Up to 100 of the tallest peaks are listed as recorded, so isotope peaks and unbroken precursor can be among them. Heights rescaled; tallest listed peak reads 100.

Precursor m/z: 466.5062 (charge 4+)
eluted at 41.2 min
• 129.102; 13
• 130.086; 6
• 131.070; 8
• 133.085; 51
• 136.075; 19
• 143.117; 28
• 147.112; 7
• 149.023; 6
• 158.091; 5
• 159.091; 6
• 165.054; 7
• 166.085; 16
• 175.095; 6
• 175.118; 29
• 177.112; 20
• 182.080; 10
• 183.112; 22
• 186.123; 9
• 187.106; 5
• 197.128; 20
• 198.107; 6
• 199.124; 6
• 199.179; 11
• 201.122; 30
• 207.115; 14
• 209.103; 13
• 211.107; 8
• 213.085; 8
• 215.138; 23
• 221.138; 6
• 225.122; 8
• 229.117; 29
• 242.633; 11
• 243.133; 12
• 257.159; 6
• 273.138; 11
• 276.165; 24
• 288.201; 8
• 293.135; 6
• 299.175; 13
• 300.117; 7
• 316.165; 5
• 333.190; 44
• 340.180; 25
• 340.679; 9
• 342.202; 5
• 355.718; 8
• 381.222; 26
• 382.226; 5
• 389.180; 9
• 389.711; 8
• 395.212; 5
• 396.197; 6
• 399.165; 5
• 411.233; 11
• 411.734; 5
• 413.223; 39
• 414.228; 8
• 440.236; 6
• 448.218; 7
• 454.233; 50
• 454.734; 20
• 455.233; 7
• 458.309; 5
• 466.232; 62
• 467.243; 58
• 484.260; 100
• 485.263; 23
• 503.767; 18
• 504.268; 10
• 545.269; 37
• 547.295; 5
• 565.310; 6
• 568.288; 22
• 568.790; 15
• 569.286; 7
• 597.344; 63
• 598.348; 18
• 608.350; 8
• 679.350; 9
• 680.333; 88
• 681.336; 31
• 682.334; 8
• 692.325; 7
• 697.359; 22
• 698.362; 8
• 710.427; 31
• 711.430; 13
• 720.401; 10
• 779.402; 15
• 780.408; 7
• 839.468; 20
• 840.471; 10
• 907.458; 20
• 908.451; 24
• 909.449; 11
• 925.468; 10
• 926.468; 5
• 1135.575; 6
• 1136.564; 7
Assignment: QLRPSDVEVELLAHTR [99%]
Formula: C80H135N25O26
Precursor mass error: -2.8 ppm
Bonds covered: 9 of 15
Cleavage: one end was not made by the enzyme
Explained peaks: y4 484.260; b6-NH3 680.333; y5 597.344; b8-H2O++ 454.233; y3 413.223; b6-NH3 iso1 681.336; y6 710.427; VE-CO internal 201.122; y1 175.118; VE internal 229.117; b3-NH3 381.222; b6-H2O++ 340.180; b8-NH3 908.451; y2 276.165; y4 iso1 485.263; EL-CO internal 215.138; b10-H2O++ 568.288; b6 697.359; b8-H2O 907.458; y7 839.468; b8-H2O++ iso1 454.734; y5 iso1 598.348; b9-H2O++ 503.767; b10-H2O++ iso1 568.790; b7-NH3 779.402; y3++ 207.115; y5++ 299.175; y6 iso1 711.430; AH internal 209.103; EL internal 243.133; y4++ 242.633; b8-NH3 iso1 909.449; y7-H2O++ 411.233; b9-H2O++ iso1 504.268; y7 iso1 840.471; b8 925.468; b6-H2O++ iso1 340.679; b6-H2O 679.350; b7-H2O++ 389.711; b2-NH3 225.122; VE-H2O internal 211.107; y3 iso1 414.228; b6-NH3 iso2 682.334; b6 iso1 698.362; y6++ 355.718; PSD internal 300.117; b7-NH3 iso1 780.408; b8-H2O++ iso2 455.233; b10-H2O++ iso2 569.286; y3-H2O++ 198.107; b10-H2O 1135.575; b5-NH3 565.310; y3-NH3 396.197; b3-NH3 iso1 382.226; y7-H2O++ iso1 411.734; VEL internal 342.202; y1-NH3 158.091; b8 iso1 926.468; y3-H2O 395.212

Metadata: Experimental condition: genotype: wild type. Digest: trypsin. Fragmentation mode: HCD.